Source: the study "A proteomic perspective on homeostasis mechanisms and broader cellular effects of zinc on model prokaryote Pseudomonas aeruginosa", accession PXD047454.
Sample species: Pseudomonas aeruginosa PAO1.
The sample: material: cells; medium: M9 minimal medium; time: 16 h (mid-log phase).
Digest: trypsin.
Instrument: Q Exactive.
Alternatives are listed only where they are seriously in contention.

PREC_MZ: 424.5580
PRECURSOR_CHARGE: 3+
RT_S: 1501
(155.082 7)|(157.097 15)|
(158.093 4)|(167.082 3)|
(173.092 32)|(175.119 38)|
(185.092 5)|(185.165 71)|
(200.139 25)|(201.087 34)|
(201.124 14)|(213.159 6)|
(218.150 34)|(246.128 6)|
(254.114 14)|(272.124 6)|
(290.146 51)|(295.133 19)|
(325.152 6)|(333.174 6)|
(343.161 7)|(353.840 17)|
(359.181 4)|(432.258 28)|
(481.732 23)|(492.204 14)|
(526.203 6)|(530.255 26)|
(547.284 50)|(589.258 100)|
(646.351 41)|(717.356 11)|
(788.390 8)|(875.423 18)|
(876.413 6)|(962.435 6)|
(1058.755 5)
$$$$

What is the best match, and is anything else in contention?
VLPSSAKPSDDR, probability 0.99

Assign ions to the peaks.
589.26 -> y5; 185.17 -> a2; 290.15 -> y2; 175.12 -> y1; 530.26 -> y10^2+; 200.14 -> int AK; 481.73 -> y9^2+; 295.13 -> y5^2+; 875.42 -> y8; 353.84 -> y10^3+; 157.10 -> int PS-CO; 492.20 -> y4; 254.11 -> int PSS-H2O; 717.36 -> y6; 788.39 -> y7; 343.16 -> int PSSA; 272.12 -> int PSS; 213.16 -> b2; 185.09 -> int PS; 359.18 -> y6^2+; 158.09 -> y1-NH3; 167.08 -> int PS-H2O